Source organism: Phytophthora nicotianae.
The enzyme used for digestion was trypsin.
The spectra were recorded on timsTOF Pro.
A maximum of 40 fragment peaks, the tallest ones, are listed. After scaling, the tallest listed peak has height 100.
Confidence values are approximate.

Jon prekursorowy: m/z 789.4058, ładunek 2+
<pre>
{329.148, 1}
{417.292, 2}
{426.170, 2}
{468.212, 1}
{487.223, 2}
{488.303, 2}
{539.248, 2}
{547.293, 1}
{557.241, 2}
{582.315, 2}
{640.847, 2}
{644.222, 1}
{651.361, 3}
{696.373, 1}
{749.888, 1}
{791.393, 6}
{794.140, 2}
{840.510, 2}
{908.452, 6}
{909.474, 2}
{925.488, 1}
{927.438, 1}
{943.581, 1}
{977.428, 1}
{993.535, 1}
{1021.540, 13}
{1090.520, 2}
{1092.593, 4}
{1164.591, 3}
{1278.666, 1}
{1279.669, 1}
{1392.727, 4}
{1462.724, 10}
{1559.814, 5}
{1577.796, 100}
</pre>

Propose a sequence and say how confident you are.
1. DALDAALQEYANKR	99%

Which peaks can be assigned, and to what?
b5-H2O 468.212
y4 488.303
b6-H2O 539.248
y10++ 582.315
y5 651.361
y12++ 696.373
y7 908.452
b9 927.438
y8 1021.540
b10 1090.520
y9 1092.593
y11 1278.666
y11 iso1 1279.669
precursor 1577.796